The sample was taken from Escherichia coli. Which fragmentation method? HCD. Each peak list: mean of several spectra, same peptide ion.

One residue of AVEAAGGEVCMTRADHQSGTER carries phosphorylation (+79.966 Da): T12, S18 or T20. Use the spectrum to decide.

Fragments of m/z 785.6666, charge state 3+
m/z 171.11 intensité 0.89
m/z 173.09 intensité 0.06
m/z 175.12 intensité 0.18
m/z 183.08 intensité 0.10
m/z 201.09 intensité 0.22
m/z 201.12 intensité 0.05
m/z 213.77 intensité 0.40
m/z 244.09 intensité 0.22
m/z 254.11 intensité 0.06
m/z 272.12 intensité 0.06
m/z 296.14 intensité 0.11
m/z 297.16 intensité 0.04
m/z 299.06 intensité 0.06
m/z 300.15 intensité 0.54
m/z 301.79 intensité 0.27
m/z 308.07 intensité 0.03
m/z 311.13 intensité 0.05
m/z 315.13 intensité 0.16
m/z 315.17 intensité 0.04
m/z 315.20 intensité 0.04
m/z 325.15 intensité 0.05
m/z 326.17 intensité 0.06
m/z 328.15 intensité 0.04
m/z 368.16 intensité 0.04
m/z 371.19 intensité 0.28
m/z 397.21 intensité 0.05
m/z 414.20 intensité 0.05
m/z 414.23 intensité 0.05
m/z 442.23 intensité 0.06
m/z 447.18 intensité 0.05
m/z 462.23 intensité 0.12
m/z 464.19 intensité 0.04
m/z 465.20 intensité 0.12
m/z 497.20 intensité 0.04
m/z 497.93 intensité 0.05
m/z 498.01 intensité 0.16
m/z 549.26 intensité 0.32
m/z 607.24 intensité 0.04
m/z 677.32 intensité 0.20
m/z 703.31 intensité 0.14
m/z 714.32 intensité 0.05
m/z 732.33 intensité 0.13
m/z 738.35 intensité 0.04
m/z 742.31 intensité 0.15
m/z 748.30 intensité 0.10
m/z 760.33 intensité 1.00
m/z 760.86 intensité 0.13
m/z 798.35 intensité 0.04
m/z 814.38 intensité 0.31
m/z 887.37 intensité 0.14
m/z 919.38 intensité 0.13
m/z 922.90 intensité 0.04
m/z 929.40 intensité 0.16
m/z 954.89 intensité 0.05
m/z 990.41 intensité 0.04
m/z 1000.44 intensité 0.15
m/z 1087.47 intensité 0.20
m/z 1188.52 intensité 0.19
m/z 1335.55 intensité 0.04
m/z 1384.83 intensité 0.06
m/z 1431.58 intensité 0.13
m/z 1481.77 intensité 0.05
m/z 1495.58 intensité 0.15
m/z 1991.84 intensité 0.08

Position of the modification: T12. Written out: AVEAAGGEVCMT(+79.97)RADHQSGTER. T12 accounts for y5 at 549.26, y6 at 677.32 and y7 at 814.38, which S18 cannot do. T12, not T20, is consistent with y5 at 549.26, y6 at 677.32 and y7 at 814.38.

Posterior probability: 0.99
Annotated peaks: 171.11 [b2], 300.15 [b3], 549.26 [y5], 814.38 [y7], 371.19 [b4], 244.09 [int. GGE], 677.32 [y6], 175.12 [y1], 315.13 [int. AGGE], 929.40 [y8], 1000.44 [y9], 462.23 [y4], 442.23 [b5], 272.12 [int. EAA], 254.11 [int. EAA-H2O], 414.23 [a5]